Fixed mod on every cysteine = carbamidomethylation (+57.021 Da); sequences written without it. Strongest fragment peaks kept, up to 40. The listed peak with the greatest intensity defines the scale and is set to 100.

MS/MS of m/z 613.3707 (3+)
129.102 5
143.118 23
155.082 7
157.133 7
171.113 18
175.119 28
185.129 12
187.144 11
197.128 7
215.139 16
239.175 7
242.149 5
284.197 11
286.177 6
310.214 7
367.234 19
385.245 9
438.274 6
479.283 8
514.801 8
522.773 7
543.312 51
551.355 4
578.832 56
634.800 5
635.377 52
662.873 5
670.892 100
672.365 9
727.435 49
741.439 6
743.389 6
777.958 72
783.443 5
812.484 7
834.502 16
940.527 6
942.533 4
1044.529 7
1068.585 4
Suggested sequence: GLLTLALAGAGAAGTVAVRR
Conf.: firm
Monoisotopic mass: 1837.0898 Da
Mass error: +0.3 ppm
Bonds covered: 10 of 19
From protein: Uncharacterized protein (FRAAL6767, Q0RAZ8)
Location: 170-189
Protein's organism: Frankia alni
Observed mass: 1837.090 Da
Assigned peaks: 143.118 (a_2) | 157.133 (LA-28 internal) | 171.113 (b_2) | 175.119 (y_1) | 185.129 (LA internal) | 187.144 (LT-28 internal) | 197.128 (LT-18 internal) | 215.139 (LT internal) | 242.149 (LAG internal) | 284.197 (b_3) | 286.177 (TLA internal) | 367.234 (b_4-18) | 385.245 (b_4) | 479.283 (y_10^2+) | 514.801 (y_11^2+) | 543.312 (y_12^2+) | 551.355 (b_6-18) | 578.832 (y_13^2+) | 635.377 (y_14^2+) | 670.892 (y_15^2+) | 727.435 (y_16^2+) | 741.439 (y_7-17) | 777.958 (y_17^2+) | 834.502 (y_18^2+) | 940.527 (y_10-17) | 1068.585 (y_12-17)

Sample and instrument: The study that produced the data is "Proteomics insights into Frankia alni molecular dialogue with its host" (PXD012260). Organism: Frankia alni ACN14a. Sample conditions: strain: ACN14a. Protease used: trypsin. For these measurements the instrument was Q Exactive.